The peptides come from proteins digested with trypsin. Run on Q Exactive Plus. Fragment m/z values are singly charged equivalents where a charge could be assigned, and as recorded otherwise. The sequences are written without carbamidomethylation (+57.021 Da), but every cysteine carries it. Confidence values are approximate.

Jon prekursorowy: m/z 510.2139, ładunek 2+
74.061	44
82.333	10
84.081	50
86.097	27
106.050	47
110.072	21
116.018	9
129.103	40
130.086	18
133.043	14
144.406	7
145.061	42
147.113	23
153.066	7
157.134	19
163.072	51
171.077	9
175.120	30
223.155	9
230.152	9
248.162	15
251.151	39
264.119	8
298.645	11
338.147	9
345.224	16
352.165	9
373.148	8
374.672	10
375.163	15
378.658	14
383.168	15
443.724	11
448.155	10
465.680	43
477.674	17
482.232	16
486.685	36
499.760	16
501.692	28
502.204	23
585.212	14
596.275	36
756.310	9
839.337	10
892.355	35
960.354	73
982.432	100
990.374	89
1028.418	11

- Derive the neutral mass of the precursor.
  The calculation (m/z − 1.00728) × 2 returns 1018.413 Da.

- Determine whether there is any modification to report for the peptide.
  No modification to report.

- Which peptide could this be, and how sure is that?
  STHGVNCTGS [confident]

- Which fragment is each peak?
  106.050	y1
163.072	y2
264.119	y3
383.168	b4
482.232	b5
596.275	b6
298.645	b6²⁺
756.310	b7
378.658	b7²⁺
145.061	y2-H2O
171.077	b2-H2O
839.337	b8-H2O
501.692	precursor-NH3²⁺
74.061	imm. T
110.072	imm. H
133.043	imm. C(cam)

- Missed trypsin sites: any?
  None.

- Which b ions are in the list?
  b4, b5, b6 and b7.

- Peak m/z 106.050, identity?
  m/z 106.050 is due to y1, that is, the last residue (S), charge 1+.